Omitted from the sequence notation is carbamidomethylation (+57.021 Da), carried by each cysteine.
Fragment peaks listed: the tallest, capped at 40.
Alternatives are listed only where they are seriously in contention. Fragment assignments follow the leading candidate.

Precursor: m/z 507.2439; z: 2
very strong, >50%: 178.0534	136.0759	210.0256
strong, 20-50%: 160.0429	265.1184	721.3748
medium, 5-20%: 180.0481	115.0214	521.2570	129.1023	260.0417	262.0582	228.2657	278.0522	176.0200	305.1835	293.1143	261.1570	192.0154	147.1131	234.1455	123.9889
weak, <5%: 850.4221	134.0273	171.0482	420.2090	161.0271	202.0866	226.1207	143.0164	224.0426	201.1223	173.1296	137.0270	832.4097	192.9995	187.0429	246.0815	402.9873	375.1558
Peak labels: y1+ (147.1131), y2+ (234.1455), y3+ (305.1835), y4+ (420.2090), y5+ (521.2570), y7+ (721.3748), y8+ (850.4221), b2+ (293.1143), y1-H2O+ (129.1023), y8-H2O+ (832.4097), a2+ (265.1184), immonium Y (136.0759)
Candidate sequences: {"YESLTDASK": 0.99}
Molecular formula: C43H68N10O18
Precursor mass error: +1.9 ppm
Backbone bonds with an ion: 7 of 8
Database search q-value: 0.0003
Source protein: Heat shock protein 83 (LOC112459073, A0A6J1QBM1)
Location: 57-65
Stretches of unproven order: S3-L4

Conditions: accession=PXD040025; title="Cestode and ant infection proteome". The sample comes from Temnothorax nylanderi. The sample was digested using trypsin. The measurements used Q Exactive HF as the mass spectrometer and HCD for fragmentation.